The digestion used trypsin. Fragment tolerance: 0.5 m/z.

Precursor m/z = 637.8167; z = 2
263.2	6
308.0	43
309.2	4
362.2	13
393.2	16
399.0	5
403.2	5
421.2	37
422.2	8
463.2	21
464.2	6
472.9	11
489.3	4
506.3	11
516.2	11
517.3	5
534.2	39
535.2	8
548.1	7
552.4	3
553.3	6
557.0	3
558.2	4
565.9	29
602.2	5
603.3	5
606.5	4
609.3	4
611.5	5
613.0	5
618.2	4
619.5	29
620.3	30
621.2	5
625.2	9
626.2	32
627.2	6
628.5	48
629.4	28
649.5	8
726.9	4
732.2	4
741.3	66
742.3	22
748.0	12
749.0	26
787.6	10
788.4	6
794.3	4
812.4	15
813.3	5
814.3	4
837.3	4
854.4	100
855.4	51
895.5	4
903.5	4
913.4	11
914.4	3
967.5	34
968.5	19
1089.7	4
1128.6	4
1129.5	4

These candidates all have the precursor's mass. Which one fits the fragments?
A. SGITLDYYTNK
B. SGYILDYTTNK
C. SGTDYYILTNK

Best fit: B

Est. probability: 99%
Labelled peaks:
* 854.4 = y7
* 741.3 = y6
* 855.4 = y7 iso1
* 628.5 = parent-H2O++
* 308.0 = b3
* 534.2 = b5
* 421.2 = b4
* 967.5 = y8
* 626.2 = y5
* 565.9 = y9++
* 742.3 = y6 iso1
* 463.2 = y4
* 968.5 = y8 iso1
* 393.2 = a4
* 812.4 = b7
* 362.2 = y3
* 506.3 = a5
* 913.4 = b8
* 516.2 = b5-H2O
* 535.2 = b5 iso1
* 422.2 = b4 iso1
* 627.2 = y5 iso1
* 464.2 = y4 iso1
* 813.3 = b7 iso1
* 517.3 = b5-H2O iso1
* 403.2 = b4-H2O
* 1128.6 = b10
* 794.3 = b7-H2O
* 837.3 = y7-NH3
* 1129.5 = b10 iso1
* 895.5 = b8-H2O
* 609.3 = y5-NH3
* 914.4 = b8 iso1